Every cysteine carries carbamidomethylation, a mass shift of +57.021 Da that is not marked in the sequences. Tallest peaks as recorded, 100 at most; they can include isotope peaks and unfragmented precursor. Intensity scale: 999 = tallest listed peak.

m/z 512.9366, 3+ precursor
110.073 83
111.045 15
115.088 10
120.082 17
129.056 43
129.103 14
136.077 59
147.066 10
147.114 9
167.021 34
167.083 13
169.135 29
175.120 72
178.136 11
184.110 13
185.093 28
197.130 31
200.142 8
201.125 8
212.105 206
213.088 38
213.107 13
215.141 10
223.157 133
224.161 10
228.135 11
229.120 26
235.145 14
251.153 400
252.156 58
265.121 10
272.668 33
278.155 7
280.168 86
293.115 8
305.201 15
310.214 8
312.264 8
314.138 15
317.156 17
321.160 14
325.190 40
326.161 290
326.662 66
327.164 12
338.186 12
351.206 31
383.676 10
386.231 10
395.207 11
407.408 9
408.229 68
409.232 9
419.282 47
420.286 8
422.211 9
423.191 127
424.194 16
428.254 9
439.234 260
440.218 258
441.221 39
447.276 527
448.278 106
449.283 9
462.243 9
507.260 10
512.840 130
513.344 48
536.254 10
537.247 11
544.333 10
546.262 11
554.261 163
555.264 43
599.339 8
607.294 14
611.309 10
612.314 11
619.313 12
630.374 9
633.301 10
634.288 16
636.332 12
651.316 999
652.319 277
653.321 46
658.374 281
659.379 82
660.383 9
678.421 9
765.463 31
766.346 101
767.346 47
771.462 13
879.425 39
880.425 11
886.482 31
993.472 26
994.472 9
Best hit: HLPVPNLDPDTYR
Conf.: very strong, 99%
Formula: C69H105N19O21; Precursor mass error: +9.6 ppm; Intensity explained: 86%; Bonds covered: 10 of 12; Order taken from the database: H1-L2, P3-V4
Labelled peaks: 110.073 Imm-H; 136.077 Imm-Y; 169.135 int(PV-CO); 175.120 y1+; 184.110 int(PN-CO); 185.093 int(DP-CO); 197.130 int(PV); 200.142 int(NL-CO); 201.125 int(LD-CO); 212.105 int(PN); 213.088 int(DP); 213.107 int(PN) isotope; 223.157 a2+; 224.161 a2+ isotope; 228.135 int(NL); 229.120 int(LD); 251.153 b2+; 252.156 b2+ isotope; 265.121 int(TY); 272.668 b5++; 310.214 int(LPV); 314.138 int(PDT); 317.156 y5-H2O++; 321.160 y2-NH3+; 325.190 int(PNL); 326.161 y5++; 326.662 y5++ isotope; 327.164 y5++ 2nd isotope; 338.186 y2+; 383.676 y6++; 386.231 b7++; 408.229 int(PVPN); 409.232 int(PVPN) isotope; 419.282 a4+; 420.286 a4+ isotope; 422.211 y3-NH3+; 439.234 y3+; 440.218 y7++; 447.276 b4+; 448.278 b4+ isotope; 449.283 b4+ 2nd isotope; 507.260 prec-NH3+++; 536.254 y4-H2O+; 544.333 b5+; 554.261 y4+; 555.264 y4+ isotope; 630.374 a6+; 633.301 y5-H2O+; 634.288 y5-NH3+; 651.316 y5+; 652.319 y5+ isotope; 653.321 y5+ 2nd isotope; 658.374 b6+; 659.379 b6+ isotope; 660.383 b6+ 2nd isotope; 766.346 y6+; 767.346 y6+ isotope; 771.462 b7+; 879.425 y7+; 880.425 y7+ isotope; 886.482 b8+; 993.472 y8+; 994.472 y8+ isotope

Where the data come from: The sample under study is from Homo sapiens. Fragmentation: HCD.